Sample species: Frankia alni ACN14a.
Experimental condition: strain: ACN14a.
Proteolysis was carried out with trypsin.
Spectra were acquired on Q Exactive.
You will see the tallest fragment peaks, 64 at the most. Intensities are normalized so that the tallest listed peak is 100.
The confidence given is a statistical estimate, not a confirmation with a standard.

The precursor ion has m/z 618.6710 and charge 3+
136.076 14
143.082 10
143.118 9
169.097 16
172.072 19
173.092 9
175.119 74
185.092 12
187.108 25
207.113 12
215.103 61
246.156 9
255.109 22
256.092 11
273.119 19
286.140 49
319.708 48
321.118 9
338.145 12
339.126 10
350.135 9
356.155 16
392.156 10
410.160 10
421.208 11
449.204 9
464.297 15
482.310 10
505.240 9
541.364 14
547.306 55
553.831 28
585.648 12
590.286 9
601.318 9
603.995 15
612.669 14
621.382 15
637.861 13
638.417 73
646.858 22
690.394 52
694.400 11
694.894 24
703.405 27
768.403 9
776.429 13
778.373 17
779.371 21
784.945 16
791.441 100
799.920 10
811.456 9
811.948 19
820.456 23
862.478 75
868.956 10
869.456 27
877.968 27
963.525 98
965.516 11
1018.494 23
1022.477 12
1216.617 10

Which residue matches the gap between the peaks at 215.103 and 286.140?
It works out to 71.037, which fits alanine (A) (residue mass 71.037).

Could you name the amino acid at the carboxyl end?
Arginine, i.e. R.

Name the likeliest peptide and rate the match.
- VDAYLADRNPTPPLRR	99%

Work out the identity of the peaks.
136.08,imm(Y)
175.12,y1
187.11,a2
215.10,b2
286.14,b3
319.71,y5²⁺
350.14,internal DAY
421.21,a4
449.20,b4
464.30,internal PPLR
541.36,y4
547.31,y14³⁺
553.83,y9²⁺
585.65,y15³⁺
612.67,precursor-H2O³⁺
621.38,y5-NH3
637.86,y11-H2O²⁺
638.42,y5
646.86,y11²⁺
694.40,y12-H2O²⁺
694.89,y12-NH3²⁺
703.41,y12²⁺
776.43,y13-NH3²⁺
784.95,y13²⁺
811.46,y14-H2O²⁺
811.95,y14-NH3²⁺
820.46,y14²⁺
868.96,y15-H2O²⁺
869.46,y15-NH3²⁺
877.97,y15²⁺
1018.49,b9